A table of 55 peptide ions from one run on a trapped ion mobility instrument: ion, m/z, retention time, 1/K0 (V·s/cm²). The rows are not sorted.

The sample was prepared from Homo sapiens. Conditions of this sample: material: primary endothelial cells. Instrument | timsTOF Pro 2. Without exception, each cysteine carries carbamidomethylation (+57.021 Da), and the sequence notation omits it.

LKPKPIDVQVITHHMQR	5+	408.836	22.1	0.762
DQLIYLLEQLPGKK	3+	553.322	54.8	0.854
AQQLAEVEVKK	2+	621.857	12.3	0.959
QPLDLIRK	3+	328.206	12.2	0.688
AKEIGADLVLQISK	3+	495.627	38.3	0.753
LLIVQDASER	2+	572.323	24.5	0.890
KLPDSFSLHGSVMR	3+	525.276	27.8	0.840
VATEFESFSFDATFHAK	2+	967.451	46.5	1.202
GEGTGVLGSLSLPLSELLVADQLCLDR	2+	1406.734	63.9	1.416
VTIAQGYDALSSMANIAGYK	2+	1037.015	56.1	1.212
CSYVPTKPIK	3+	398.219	13.6	0.772
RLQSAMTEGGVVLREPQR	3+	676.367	21.4	0.973
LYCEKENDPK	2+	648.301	6.8	0.968
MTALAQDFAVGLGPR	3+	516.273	48.1	0.834
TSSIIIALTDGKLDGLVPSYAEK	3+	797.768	59.0	1.075
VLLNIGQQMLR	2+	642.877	45.9	0.965
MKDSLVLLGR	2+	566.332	29.2	0.929
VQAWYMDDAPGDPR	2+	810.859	30.7	1.054
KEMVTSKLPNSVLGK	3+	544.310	21.8	0.836
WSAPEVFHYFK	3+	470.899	46.6	0.825
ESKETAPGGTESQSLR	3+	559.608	8.4	0.835
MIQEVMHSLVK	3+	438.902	33.1	0.754
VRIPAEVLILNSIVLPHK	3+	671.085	58.6	0.978
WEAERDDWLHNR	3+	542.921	20.5	0.815
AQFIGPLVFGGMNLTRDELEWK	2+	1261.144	60.7	1.510
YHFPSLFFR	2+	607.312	49.6	0.927
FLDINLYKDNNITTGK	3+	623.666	40.1	0.920
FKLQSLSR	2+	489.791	18.8	0.867
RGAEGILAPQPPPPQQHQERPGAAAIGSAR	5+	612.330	20.0	0.966
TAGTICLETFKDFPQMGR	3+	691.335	47.4	0.917
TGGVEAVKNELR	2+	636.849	15.7	1.016
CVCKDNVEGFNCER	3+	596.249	12.4	0.866
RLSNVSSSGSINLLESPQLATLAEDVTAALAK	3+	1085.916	63.2	1.140
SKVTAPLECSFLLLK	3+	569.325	50.9	0.783
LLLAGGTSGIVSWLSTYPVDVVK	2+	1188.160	62.7	1.319
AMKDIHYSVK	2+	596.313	10.6	0.961
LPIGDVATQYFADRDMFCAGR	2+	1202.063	52.7	1.356
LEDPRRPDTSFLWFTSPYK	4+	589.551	50.6	0.803
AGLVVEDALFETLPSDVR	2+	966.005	59.0	1.205
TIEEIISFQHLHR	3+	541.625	36.4	0.808
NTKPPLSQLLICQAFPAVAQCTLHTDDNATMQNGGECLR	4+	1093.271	55.8	1.140
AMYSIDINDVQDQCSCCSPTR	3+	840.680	33.4	0.937
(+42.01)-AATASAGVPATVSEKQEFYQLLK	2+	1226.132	50.6	1.356
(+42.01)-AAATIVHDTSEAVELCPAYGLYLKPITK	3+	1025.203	59.4	1.163
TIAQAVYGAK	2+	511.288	16.8	0.861
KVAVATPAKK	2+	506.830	6.3	0.863
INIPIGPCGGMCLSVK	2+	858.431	50.7	1.092
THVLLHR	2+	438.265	7.6	0.792
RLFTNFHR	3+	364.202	14.0	0.700
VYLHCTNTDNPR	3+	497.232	9.5	0.797
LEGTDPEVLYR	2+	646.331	25.5	0.956
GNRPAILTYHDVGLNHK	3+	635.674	20.4	0.940
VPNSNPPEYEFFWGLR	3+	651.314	57.0	0.902
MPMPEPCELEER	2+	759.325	32.0	1.050
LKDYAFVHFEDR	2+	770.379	27.5	1.069